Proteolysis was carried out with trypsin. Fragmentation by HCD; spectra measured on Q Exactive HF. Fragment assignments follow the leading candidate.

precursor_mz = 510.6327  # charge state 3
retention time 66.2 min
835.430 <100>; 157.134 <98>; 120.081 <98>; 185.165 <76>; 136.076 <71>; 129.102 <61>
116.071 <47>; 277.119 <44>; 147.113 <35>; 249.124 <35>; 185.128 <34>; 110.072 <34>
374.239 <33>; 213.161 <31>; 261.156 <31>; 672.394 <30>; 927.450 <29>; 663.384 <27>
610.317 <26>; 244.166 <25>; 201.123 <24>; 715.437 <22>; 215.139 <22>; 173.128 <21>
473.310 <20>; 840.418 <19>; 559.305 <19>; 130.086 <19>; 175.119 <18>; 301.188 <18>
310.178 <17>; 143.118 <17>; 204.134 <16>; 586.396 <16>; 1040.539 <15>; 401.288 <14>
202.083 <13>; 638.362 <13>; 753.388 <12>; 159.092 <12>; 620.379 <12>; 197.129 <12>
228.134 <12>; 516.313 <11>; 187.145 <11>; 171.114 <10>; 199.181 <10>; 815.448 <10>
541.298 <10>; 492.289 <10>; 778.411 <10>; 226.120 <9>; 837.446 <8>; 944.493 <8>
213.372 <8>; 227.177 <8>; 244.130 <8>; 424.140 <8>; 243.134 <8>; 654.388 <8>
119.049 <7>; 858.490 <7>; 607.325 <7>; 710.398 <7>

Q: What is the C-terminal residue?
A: Lysine [K].

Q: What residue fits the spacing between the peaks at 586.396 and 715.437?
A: The gap comes to 129.041. The residue that fits is glutamate (E), residue mass 129.043.

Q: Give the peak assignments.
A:
129.10,y1-H2O
130.09,y1-NH3
147.11,y1
244.13,y2-NH3
261.16,y2
374.24,y3
473.31,y4
541.30,b5-H2O
559.31,b5
586.40,y5
654.39,b6-H2O
672.39,b6
715.44,y6
815.45,b7
858.49,y7
927.45,b8-NH3
944.49,b8
1040.54,b9-NH3

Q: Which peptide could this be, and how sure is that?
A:
1. KSLTELE[Methyl]ELVINK, probability 90%

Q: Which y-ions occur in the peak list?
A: y1, y2, y3, y4, y5, y6 and y7.